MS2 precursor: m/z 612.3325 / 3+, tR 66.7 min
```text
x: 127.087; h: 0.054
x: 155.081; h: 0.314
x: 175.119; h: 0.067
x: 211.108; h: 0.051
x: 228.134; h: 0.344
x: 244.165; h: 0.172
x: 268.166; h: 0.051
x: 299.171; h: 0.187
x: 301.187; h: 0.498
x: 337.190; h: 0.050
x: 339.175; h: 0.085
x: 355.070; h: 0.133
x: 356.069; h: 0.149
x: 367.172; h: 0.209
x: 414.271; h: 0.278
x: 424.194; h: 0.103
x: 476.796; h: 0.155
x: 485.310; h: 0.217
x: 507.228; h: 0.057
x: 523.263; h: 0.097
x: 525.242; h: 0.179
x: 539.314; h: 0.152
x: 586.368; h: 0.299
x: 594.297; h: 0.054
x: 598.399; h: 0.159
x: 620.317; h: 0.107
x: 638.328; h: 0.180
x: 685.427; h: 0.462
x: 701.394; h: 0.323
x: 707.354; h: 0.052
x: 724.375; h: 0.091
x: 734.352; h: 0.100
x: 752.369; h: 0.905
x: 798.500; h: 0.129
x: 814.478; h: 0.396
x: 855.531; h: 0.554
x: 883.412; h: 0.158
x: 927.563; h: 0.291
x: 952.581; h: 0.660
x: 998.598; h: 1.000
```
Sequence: SAAHGTLNMPGLSLAIGPK [99%]
Mods: none | Chemical formula: C80H135N23O24S | Theoretical neutral mass: 1833.9771 Da | Precursor error: -0.8 ppm | Cleavages seen: 14 of 18 | Precursor neutral mass: 1833.976 Da | Order not shown by the fragments: S1-H4, P18-K19
Peak annotations: {"752.369": "b8", "952.581": "y10", "855.531": "y9", "301.187": "y3", "685.427": "y7", "228.134": "internal LN", "155.081": "internal PG", "414.271": "y4", "485.310": "y5", "367.172": "b4", "638.328": "b7", "525.242": "b6", "244.165": "y2", "598.399": "y6", "883.412": "b9", "476.796": "y10++", "798.500": "y8", "620.317": "b7-H2O", "424.194": "b5", "734.352": "b8-H2O", "724.375": "a8", "339.175": "a4", "507.228": "b6-H2O", "127.087": "internal PG-CO", "268.166": "internal PGL"}

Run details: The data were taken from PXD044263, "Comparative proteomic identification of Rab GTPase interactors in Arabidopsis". The origin of the sample is Arabidopsis thaliana. Sample conditions: strain: Col-0; material: roots; treatment: naphthyl acetic acid; dose: 5 µM; time: 3 days after treatment (17 days growth); medium: 0.3x Murashige and Skoog, 1% sucrose, liquid; extract: anti-GFP co-immunoprecipitation of crosslinked microsomes. The enzyme used for digestion was trypsin. Note that the instrument was Q Exactive.